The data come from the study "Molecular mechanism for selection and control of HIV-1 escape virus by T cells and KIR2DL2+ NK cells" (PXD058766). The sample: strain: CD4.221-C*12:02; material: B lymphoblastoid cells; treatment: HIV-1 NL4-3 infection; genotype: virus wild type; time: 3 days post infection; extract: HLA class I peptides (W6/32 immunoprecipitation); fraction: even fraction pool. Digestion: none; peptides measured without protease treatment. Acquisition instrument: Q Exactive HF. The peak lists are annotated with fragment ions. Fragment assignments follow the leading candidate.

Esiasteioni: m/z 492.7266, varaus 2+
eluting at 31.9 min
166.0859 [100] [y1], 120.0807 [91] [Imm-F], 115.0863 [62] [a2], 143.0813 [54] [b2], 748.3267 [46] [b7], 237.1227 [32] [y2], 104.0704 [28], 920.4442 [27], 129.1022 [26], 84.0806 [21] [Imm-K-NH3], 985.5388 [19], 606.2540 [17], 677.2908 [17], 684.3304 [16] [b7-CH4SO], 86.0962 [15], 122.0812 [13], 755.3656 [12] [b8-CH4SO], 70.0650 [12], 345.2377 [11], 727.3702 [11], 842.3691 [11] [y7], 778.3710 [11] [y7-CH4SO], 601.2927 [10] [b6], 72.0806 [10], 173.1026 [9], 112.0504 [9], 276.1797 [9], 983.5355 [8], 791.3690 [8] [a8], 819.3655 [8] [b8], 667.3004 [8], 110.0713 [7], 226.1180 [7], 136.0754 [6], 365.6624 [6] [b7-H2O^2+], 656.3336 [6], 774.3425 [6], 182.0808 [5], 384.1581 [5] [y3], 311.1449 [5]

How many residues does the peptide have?
9 residues long.

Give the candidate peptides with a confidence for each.
AANKSEM(+15.99)AF [confident]

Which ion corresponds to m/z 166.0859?
Peak at m/z 166.0859, assigned y1: the last residue (F), charge 1+.

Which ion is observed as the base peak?
The peak at m/z 166.0859 is y1: the last residue (F), charge 1+.

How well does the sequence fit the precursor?
The error is +0.4 ppm relative to the theoretical m/z of 492.7264.